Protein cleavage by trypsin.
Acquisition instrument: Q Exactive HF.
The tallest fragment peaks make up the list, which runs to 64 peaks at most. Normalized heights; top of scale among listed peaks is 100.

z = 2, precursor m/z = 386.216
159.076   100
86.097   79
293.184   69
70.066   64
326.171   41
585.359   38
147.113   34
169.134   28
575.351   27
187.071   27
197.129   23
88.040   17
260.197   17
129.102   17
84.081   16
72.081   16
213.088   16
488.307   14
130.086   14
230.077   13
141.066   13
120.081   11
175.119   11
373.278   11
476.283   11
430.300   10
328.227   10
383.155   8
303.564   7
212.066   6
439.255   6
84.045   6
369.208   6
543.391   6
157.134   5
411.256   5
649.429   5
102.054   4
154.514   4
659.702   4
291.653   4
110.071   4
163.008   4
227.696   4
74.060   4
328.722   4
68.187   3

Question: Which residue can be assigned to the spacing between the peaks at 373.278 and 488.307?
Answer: Observed 115.029, residue mass 115.027, matched to aspartate (D).

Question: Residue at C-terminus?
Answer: Lysine (K)

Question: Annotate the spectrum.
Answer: {"147.113": "y1", "260.197": "y2", "373.278": "y3", "488.307": "y4", "585.359": "y5", "293.184": "y5(2+)", "187.071": "b2", "129.102": "y1-H2O", "130.086": "y1-NH3", "88.040": "a1", "159.076": "a2", "213.088": "internal PD", "326.171": "internal PDL", "439.255": "internal PDLL", "70.066": "imm P", "84.081": "imm K-NH3", "86.097": "imm L/I"}

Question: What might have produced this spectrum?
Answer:
1. DAPDLLK (probable)

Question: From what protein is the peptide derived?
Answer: Sodium-dependent phosphate transport protein 2A (SLC34A1, A0A3Q1MQ71), residues 262 to 268.

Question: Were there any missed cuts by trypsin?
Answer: None were missed.